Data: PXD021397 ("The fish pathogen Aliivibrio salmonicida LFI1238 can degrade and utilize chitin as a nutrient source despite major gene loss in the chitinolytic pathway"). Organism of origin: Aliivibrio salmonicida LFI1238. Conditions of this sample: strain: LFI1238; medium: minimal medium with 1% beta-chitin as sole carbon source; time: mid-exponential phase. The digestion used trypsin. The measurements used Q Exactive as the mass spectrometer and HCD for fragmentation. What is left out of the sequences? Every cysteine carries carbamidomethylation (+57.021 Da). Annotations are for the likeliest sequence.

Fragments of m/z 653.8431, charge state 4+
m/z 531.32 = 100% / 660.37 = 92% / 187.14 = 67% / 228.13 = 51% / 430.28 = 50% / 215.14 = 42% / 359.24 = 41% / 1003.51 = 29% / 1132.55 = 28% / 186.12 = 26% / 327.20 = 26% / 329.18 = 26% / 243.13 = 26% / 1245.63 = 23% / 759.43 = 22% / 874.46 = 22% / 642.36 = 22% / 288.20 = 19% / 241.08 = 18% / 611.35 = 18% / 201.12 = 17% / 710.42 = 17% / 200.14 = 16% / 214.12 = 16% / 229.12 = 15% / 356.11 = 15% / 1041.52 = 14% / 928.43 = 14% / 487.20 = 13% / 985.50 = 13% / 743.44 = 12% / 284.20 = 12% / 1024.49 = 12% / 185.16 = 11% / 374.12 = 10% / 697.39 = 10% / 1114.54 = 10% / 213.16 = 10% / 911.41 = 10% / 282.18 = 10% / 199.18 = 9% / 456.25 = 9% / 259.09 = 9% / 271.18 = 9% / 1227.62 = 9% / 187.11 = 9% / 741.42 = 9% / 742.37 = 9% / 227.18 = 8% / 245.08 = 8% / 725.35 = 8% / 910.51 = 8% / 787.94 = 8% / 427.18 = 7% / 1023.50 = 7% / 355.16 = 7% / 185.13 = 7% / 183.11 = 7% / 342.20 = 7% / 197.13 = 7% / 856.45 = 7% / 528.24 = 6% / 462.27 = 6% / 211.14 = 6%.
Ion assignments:
| m/z | ion |
|---|---|
| 185.13 | internal AL |
| 185.16 | internal VL-CO |
| 186.12 | internal NV-CO |
| 187.14 | a2 |
| 197.13 | b2-H2O |
| 199.18 | internal II-CO |
| 200.14 | internal IN-CO |
| 201.12 | internal VE-CO |
| 213.16 | internal VL |
| 214.12 | internal NV |
| 215.14 | b2 |
| 227.18 | internal II |
| 228.13 | internal IN |
| 229.12 | internal VE |
| 241.08 | internal EE-H2O |
| 243.13 | internal LE |
| 245.08 | internal ED |
| 259.09 | internal EE |
| 271.18 | y2-NH3 |
| 284.20 | internal GII |
| 288.20 | y2 |
| 327.20 | internal INV |
| 329.18 | b3 |
| 342.20 | internal VLE |
| 356.11 | internal EED-H2O |
| 359.24 | y3 |
| 374.12 | internal EED |
| 430.28 | y4 |
| 456.25 | internal NVLE |
| 487.20 | internal LEED |
| 531.32 | y5 |
| 642.36 | y6-H2O |
| 660.37 | y6 |
| 725.35 | b7-NH3 |
| 741.42 | y7-H2O |
| 742.37 | b7 |
| 759.43 | y7 |
| 856.45 | y8-H2O |
| 874.46 | y8 |
| 911.41 | b9-NH3 |
| 928.43 | b9 |
| 985.50 | y9-H2O |
| 1003.51 | y9 |
| 1024.49 | b10-NH3 |
| 1041.52 | b10 |
| 1114.54 | y10-H2O |
| 1132.55 | y10 |
| 1227.62 | y11-H2O |
| 1245.63 | y11 |
First choice: TINLGNEEGIINVLEEDVETAALR
Match probability: 0.99
Calculated mass: 2611.3341 Da
Intensity explained: 88%
Source protein: DNA topoisomerase 1 (topA, B6EJI6)
Location: 638-661